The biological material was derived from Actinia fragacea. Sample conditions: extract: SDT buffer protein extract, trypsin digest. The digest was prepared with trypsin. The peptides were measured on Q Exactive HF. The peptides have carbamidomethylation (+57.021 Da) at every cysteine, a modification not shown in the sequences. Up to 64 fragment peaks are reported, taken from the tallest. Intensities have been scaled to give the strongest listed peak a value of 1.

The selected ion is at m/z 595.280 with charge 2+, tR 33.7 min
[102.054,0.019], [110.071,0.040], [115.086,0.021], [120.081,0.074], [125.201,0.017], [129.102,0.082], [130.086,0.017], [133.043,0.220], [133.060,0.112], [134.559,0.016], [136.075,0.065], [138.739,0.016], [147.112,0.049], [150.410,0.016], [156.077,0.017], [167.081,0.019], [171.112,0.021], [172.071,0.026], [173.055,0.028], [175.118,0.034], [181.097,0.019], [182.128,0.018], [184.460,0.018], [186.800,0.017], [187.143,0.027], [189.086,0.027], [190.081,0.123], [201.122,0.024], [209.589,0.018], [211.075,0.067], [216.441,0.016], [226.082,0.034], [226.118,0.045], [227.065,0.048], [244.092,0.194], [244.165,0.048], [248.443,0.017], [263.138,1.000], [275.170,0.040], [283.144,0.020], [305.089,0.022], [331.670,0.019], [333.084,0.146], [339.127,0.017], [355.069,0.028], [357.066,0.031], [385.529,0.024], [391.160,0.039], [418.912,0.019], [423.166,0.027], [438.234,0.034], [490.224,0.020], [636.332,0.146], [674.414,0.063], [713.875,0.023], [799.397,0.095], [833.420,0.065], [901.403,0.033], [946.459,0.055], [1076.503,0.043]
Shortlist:
* DQFYPTYQK, 0.99
PTMs: none | Formula: C56H76N12O17 | Calculated monoisotopic mass: 1188.5451 Da | Intensity explained: 26% | Bonds covered: 6 of 8 | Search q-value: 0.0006 | Protein: Gamma-interferon-inducible lysosomal thiol reductase-like (LOC116299510, A0A6P8IA42) | Residues whose order the peaks leave open: D1-Q2, P5-T6
Fragment ions: 120.081 -> immonium F; 129.102 -> y1-H2O; 130.086 -> y1-NH3; 136.075 -> immonium Y; 147.112 -> y1; 226.082 -> b2-H2O; 227.065 -> b2-NH3; 244.092 -> b2; 275.170 -> y2; 391.160 -> b3; 438.234 -> y3; 636.332 -> y5; 799.397 -> y6; 946.459 -> y7